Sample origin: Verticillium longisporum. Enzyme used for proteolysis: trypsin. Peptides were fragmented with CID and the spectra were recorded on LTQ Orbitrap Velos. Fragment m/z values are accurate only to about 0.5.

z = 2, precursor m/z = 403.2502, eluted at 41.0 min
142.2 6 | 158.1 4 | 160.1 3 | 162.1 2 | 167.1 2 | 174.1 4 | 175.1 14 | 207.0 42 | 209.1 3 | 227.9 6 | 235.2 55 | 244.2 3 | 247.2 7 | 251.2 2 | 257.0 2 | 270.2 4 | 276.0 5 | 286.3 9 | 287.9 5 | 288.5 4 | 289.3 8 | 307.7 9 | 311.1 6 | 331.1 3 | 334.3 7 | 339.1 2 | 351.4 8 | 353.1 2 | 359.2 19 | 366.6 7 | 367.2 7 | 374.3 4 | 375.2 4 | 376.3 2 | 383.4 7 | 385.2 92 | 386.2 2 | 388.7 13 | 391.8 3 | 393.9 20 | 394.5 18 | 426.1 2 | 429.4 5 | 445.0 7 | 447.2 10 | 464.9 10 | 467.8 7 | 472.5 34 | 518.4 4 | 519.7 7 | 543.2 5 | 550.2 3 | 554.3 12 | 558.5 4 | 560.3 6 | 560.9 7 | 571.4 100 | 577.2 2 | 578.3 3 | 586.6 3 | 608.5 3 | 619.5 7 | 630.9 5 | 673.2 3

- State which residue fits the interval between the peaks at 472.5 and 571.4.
  The residue matching the gap of 98.9 is valine (V), residue mass 99.1.

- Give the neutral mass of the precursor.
  (m/z − 1.00728) × 2 = 804.486 Da.

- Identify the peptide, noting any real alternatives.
  SFVLALR
ID confidence: 95%

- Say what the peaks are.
  y1 at 175.1 | y3 at 359.2 | y4 at 472.5 | y5 at 571.4 | y5^2 at 286.3 | b2 at 235.2 | b4 at 447.2 | y1-17 at 158.1 | y2-18 at 270.2 | y5-17 at 554.3 | a2 at 207.0 | prec-18^2 at 394.5

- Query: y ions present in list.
  y1, y3, y4 and y5.

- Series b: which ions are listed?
  b2 and b4.